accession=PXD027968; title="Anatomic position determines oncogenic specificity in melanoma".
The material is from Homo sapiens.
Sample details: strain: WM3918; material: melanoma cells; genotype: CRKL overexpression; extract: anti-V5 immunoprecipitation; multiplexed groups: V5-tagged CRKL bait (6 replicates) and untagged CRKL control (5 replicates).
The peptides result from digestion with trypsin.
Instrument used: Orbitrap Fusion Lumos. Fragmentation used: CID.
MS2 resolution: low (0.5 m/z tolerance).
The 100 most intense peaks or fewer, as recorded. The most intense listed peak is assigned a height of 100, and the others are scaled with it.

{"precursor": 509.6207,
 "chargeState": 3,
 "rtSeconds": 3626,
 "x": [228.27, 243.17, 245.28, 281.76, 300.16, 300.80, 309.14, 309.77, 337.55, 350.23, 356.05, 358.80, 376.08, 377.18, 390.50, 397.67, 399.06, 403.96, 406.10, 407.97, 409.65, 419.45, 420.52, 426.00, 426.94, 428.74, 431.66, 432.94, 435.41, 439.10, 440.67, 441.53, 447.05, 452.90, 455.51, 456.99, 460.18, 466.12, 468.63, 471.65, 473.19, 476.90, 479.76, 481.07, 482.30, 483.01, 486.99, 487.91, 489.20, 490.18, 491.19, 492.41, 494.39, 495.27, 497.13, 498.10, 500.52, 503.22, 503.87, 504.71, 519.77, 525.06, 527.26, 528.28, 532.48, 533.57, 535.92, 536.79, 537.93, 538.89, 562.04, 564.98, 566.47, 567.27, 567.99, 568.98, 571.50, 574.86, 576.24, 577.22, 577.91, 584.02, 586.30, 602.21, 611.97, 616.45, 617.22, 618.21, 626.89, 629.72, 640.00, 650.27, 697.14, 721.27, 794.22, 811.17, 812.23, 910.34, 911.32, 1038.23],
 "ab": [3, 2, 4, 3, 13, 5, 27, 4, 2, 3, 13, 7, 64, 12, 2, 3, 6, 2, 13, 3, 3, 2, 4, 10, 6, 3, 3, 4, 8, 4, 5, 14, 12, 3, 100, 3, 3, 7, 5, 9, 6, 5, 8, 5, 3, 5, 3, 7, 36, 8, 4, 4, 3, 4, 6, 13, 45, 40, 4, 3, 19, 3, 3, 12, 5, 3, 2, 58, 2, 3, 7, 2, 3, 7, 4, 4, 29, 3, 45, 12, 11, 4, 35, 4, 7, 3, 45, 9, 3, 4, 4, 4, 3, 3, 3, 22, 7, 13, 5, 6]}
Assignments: 309.14 is y3^2 | 356.05 is b3 | 376.08 is y1 | 377.18 is y1 M+1 | 406.10 is b8^2 | 455.51 is b9^2 | 479.76 is y7^2 | 489.20 is y2 | 490.18 is y2 M+1 | 519.77 is b10^2 | 536.79 is y8^2 | 576.24 is b11^2 | 586.30 is y9^2 | 617.22 is y3 | 618.21 is y3 M+1 | 811.17 is b8 | 812.23 is b8 M+1 | 910.34 is b9 | 911.32 is b9 M+1
Proposed peptides: {"[+42.0106]-ANQVNGNAVQLK[+229.1629]": "99%"}
Formula: C62[13C]4H112N19[15N]O21
Calculated monoisotopic mass: 1525.8415 Da
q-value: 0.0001
From protein: Heterogeneous nuclear ribonucleoprotein R (HNRNPR, O43390)